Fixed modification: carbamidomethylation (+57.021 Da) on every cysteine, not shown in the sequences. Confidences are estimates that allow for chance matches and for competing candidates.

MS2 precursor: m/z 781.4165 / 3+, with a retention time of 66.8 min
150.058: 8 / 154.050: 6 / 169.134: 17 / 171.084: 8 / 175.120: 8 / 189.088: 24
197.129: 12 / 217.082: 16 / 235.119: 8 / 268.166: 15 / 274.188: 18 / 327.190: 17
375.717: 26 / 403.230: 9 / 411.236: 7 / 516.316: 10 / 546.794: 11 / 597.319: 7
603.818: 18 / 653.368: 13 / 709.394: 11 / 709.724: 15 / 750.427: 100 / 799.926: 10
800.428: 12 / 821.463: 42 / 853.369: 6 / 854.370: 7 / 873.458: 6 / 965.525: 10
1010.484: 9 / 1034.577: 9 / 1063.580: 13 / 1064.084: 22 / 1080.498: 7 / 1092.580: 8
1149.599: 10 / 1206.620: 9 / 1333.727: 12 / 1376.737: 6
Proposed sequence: SEPVALFHQALDNVAPHIEVR, probability 99%
Mods: none | Share of listed intensity explained: 82% | Backbone bonds with an ion: 14 of 20 | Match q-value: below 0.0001 | Source protein: Small ribosomal subunit protein uS7 (rpsG, Q57CQ4) | Protein positions: 56-76 | Taxon: Brucella abortus | Order not fixed by the main ion series: S1-E2, P3-V4, A5-L6, H8-Q9, A10-L11, N13-V14
Identified fragments: 169.13 int PV-CO | 175.12 y1 | 189.09 a2 | 197.13 int PV | 217.08 b2 | 235.12 int PH | 268.17 int PVA | 274.19 y2 | 327.19 y5++ | 375.72 y6++ | 403.23 y3 | 411.24 y7++ | 516.32 y4 | 597.32 b6 | 653.37 y5 | 709.39 y19+++ | 709.72 y19+++ isotope | 750.43 y6 | 799.93 y14++ | 800.43 y14++ isotope | 821.46 y7 | 873.46 y15++ | 965.53 y17++ | 1034.58 y9 | 1063.58 y19++ | 1064.08 y19++ isotope | 1149.60 y10 | 1333.73 y12

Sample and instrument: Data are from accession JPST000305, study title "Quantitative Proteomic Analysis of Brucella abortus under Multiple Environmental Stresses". The sample derives from Brucella abortus. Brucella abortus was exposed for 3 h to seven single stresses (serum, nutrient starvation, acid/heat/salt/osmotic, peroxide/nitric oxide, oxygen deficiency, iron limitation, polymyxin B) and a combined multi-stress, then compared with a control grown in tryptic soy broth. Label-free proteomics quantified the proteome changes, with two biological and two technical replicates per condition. Sample details: strain: 104-M; material: cells. Digested with trypsin. Tandem mass spectra were obtained on Q Exactive.